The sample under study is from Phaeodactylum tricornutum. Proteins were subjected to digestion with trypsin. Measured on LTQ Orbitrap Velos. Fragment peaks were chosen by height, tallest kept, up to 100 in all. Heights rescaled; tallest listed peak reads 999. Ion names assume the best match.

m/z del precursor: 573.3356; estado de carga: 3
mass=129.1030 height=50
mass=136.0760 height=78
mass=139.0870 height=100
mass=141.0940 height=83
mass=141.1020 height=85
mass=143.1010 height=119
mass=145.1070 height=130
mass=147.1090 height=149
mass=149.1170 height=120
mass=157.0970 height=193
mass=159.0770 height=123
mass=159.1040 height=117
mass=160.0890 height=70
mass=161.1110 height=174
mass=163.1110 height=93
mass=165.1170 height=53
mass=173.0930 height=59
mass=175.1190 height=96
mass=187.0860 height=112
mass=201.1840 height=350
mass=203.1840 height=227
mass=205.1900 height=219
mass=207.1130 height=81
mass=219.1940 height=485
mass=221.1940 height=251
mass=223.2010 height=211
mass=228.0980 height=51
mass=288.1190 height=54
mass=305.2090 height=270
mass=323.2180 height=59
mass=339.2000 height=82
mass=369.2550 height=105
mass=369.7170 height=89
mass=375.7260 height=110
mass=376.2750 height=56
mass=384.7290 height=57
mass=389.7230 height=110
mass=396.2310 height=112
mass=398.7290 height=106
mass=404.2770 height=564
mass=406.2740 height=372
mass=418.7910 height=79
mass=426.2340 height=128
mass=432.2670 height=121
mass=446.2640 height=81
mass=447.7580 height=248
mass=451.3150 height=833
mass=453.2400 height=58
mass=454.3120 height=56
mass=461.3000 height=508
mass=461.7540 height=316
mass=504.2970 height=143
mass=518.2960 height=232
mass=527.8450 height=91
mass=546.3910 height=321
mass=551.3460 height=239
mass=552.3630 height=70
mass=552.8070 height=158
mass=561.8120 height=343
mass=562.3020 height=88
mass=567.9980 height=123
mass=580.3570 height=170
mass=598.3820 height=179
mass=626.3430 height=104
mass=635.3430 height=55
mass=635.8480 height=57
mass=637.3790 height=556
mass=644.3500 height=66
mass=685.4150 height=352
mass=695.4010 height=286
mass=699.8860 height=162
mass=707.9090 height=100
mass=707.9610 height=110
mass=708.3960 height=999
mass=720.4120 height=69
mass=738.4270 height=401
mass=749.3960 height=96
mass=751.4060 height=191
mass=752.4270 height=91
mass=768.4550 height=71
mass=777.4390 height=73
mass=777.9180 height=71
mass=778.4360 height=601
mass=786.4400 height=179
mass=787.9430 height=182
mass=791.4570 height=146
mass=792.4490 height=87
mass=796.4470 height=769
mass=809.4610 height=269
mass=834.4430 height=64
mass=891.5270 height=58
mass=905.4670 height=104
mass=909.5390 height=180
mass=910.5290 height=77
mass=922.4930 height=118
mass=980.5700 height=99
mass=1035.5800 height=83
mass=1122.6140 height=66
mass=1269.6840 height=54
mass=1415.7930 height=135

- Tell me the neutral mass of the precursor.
  Applying (m/z − 1.00728) × 3 yields 1716.985 Da.

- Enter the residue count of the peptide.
  It has 11 residues.

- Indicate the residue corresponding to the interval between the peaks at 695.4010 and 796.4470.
  Subtraction gives 101.0460, which matches the residue mass of threonine (T) (101.0477).

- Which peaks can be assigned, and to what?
  - y1, 451.3150
- y2, 580.3570
- y3, 637.3790
- y4, 738.4270
- y4++, 369.7170
- y5, 809.4610
- b1, 404.2770
- b2, 551.3460
- b4, 695.4010
- b5, 796.4470
- b6, 909.5390
- b7, 980.5700
- y4-H2O, 720.4120
- y5-H2O, 791.4570
- y5-H2O++, 396.2310
- b5-H2O, 778.4360
- b6-H2O, 891.5270
- a5, 768.4550
- int(TGQ[Deamidated]), 288.1190
- whole tag, 305.2090

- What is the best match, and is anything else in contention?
  [iTRAQ8plex]-VFSGTIATGQ[Deamidated]K[iTRAQ8plex] (99%)

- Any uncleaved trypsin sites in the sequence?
  No.

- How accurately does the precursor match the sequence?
  Error in ppm: -1.3 (calculated m/z 573.3363).